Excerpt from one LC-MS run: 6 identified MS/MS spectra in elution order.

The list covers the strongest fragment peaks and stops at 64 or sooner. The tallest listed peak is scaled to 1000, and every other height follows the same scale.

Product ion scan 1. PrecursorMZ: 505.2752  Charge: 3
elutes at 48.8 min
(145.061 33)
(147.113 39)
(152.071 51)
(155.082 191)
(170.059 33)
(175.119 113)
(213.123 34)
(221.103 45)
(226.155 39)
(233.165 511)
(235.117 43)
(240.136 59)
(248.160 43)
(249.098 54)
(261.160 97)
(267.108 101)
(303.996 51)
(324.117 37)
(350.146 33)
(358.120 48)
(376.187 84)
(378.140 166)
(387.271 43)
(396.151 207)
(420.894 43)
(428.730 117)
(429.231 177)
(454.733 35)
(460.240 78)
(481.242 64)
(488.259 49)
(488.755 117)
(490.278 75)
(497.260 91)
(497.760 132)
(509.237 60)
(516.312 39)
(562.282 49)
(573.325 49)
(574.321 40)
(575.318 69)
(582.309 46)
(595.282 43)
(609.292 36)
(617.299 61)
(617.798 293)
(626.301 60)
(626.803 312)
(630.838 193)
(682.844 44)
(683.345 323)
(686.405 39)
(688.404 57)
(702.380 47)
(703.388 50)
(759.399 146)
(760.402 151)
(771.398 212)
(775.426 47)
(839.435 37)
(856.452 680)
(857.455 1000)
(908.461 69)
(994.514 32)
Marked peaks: y1 +R at 175.119; y7 at 771.398; y8 +H at 908.461; y8++ at 454.733; y11++ +AAL at 582.309; y12++ +P at 630.838; y12+++ at 420.894; b2 +GP at 155.082; a3 at 226.155
Peptide call: GPVPAALHPEEVAAR, 90%
Modifications: none
Theoretical neutral mass: 1512.8049 Da
Cleavages seen: 6 of 14
Observed mass: 1512.804 Da
Stretches of unproven order: G1-P2, A5-L7, P9-A14

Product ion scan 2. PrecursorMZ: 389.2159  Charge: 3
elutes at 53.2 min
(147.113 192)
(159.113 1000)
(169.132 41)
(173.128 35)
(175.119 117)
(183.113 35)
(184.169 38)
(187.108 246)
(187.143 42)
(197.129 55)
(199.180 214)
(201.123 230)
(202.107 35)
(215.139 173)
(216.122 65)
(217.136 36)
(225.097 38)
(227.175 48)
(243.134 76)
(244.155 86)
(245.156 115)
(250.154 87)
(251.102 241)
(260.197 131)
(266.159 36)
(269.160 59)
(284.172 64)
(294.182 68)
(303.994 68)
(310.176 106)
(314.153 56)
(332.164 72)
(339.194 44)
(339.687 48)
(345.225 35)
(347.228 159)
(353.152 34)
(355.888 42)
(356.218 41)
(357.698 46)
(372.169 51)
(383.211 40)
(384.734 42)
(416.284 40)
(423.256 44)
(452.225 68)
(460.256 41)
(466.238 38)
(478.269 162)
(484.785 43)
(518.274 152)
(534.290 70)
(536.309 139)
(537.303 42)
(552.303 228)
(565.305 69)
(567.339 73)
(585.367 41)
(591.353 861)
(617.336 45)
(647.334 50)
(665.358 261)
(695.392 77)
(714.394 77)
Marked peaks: y1 +R at 175.119; y3 +HA at 383.211; y5 +AL at 567.339; y5++ at 284.172; y6 +Q at 695.392; y6-NH3++ at 339.687; y8-H2O++ at 460.256; b8-NH3++ at 452.225; a2 at 201.123
Peptide call: DLEIQALHAR, 90%
Modifications: none
Theoretical neutral mass: 1164.6251 Da
Cleavages seen: 4 of 9
Observed mass: 1164.626 Da
Stretches of unproven order: D1-I4, A6-L7, H8-A9

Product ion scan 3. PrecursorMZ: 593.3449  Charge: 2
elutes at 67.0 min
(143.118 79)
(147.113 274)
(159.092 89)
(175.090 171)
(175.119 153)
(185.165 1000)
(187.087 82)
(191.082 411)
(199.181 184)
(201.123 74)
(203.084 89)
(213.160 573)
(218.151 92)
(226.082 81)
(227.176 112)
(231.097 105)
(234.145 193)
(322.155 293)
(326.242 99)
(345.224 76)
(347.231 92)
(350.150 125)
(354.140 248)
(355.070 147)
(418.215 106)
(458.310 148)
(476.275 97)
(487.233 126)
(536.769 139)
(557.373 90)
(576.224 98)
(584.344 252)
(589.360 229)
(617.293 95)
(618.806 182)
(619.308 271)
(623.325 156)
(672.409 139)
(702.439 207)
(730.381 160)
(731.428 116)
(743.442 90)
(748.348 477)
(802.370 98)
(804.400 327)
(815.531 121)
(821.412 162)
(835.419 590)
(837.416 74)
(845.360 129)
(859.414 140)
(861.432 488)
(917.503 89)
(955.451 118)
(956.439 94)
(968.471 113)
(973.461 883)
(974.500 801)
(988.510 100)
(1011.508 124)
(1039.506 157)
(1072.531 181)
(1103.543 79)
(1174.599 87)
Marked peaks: y1 +K at 147.113; y2 +S at 234.145; y3 +I at 347.231; y4 +E at 476.275; y5 +L at 589.360; y6 +I at 702.439; y7 +L at 815.531; b2-NH3 at 226.082; b3-NH3 at 354.140; parent-H2O++ at 584.344
Peptide call: QNQLILEISK, 90%
Modifications: none
Theoretical neutral mass: 1184.6765 Da
Cleavages seen: 7 of 9
Observed mass: 1184.675 Da
Stretches of unproven order: Q1-Q3
Another precursor seems to contribute: LLEHTVSPSAADVLVAR (3+), giving y1 at 175.119; b2 at 227.176; y3 at 345.224; y4 at 458.310; y6 at 672.409; y7 at 743.442

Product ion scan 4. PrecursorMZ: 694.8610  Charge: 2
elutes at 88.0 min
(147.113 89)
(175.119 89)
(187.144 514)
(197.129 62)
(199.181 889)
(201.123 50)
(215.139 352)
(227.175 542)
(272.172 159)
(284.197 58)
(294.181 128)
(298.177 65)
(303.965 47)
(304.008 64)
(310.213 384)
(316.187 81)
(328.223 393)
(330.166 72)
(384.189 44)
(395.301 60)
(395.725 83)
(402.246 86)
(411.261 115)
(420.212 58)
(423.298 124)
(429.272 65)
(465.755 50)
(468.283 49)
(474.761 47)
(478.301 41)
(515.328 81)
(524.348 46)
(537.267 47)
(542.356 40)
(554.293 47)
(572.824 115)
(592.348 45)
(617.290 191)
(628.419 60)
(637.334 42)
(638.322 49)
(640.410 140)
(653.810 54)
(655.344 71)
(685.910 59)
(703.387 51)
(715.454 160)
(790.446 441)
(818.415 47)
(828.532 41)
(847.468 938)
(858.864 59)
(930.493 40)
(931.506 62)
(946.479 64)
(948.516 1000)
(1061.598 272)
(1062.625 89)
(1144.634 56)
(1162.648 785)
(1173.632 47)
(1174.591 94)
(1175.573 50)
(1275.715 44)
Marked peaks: y1 +R at 175.119; y6 at 703.387; y7 +D at 818.415; y8 +Q at 946.479; y10 +DL at 1174.591; b2 +TL at 215.139; b3 +D at 330.166; b2-H2O at 197.129; a2 at 187.144
Peptide call: TLDLQDWGTALR, 90%
Modifications: none
Theoretical neutral mass: 1387.7096 Da
Cleavages seen: 6 of 11
Observed mass: 1387.707 Da
Stretches of unproven order: T1-L2, W7-L11
Another precursor seems to contribute: IITLTGPTNAIFK (2+), giving y1 at 147.113; b2 at 227.175; y2 at 294.181; b3 at 328.223; y4 at 478.301; b5 at 542.356; y5 at 592.348; y7 at 790.446; y8 at 847.468; y9 at 948.516; y10 at 1061.598; y11 at 1162.648

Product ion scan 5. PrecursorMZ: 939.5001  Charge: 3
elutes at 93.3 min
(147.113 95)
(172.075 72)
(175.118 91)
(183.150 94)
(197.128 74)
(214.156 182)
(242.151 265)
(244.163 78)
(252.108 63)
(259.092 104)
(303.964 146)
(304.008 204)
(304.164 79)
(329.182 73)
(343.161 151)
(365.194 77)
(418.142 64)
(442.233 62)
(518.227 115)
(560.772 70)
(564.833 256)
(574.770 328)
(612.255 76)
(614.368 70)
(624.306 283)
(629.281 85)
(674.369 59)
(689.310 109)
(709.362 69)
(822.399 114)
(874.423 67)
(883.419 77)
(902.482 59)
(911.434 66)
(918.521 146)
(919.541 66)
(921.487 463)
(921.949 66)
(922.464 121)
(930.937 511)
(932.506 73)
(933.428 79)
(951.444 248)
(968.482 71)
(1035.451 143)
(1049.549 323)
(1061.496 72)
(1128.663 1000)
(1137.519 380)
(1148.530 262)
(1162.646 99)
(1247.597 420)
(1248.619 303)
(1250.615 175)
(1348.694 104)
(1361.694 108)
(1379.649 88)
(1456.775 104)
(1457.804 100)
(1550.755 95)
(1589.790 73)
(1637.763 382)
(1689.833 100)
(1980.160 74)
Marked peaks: y1 +K at 147.113; y9 at 918.521; y11 +PI at 1128.663; y11++ at 564.833; y12++ +V at 614.368; y15 +GGD at 1456.775; b2 +NH at 252.108; b3 +L at 365.194; b9 at 1035.451; b9++ at 518.227; b10 +L at 1148.530; b10++ at 574.770; b11 +V at 1247.597; b11++ at 624.306; b13++ +LG at 709.362; int(SIQ) at 329.182; int(LGGD) at 343.161
Peptide call: NHLPQDSQDLVLGGDVPISSIQATIAK, 90%
Modifications: none
Theoretical neutral mass: 2815.4716 Da
Cleavages seen: 11 of 26
Observed mass: 2815.478 Da
Stretches of unproven order: N1-H2, P4-D9, G14-D15, P17-I18, S19-A26
Another precursor seems to contribute: QIEEELWEEEFIER (2+), giving y1 at 175.118; b2 at 242.151; b5 at 629.281; y6 at 822.399; y7 at 951.444; y8 at 1137.519; y10 at 1379.649

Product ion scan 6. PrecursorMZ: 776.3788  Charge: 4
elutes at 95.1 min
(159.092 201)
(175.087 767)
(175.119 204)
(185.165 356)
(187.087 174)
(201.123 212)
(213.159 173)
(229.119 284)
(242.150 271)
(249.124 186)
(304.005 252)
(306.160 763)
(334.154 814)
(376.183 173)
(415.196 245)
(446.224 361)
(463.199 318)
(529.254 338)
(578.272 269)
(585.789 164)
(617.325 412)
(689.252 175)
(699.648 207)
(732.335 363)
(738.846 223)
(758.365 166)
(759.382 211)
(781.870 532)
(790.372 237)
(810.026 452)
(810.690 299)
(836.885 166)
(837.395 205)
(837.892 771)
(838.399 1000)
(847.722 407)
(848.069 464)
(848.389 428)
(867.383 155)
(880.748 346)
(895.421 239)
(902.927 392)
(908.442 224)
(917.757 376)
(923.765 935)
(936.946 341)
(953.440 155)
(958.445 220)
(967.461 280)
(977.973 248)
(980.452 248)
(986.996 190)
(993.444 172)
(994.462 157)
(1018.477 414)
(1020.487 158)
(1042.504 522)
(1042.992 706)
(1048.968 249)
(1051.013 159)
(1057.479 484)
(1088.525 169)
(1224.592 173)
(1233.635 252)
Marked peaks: y3++ +SDK at 175.087; y4 +P at 446.224; y7 +WSA at 790.372; y8 +Y at 953.440; y14++ at 781.870; y15++ +L at 838.399; y16++ +E at 902.927; b6 at 732.335; b7++ +P at 415.196; b9 +VE at 1057.479; b9++ at 529.254; b10++ +L at 585.789; y17-NH3++ at 958.445; y22-H2O++ at 1233.635; imm(W) at 159.092
Peptide call: C(+57.02)SENKLPVELQELSGLSHQYWSAPSDK, 90%
Modifications: carbamidomethylation on C1
Theoretical neutral mass: 3101.4764 Da
Cleavages seen: 11 of 26
Observed mass: 3101.486 Da
Stretches of unproven order: C1-L6, V8-E9, S14-Q19, W21-A23, S25-K27

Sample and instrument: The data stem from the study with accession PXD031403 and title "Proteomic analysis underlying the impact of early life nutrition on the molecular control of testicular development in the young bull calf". Species sampled: Bos taurus. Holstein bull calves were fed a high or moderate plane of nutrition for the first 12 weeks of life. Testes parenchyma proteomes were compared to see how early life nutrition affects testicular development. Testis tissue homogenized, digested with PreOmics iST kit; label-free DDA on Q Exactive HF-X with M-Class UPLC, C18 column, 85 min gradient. Sample details: material: testes parenchyma. Digestion: trypsin. The spectra were recorded with HCD fragmentation.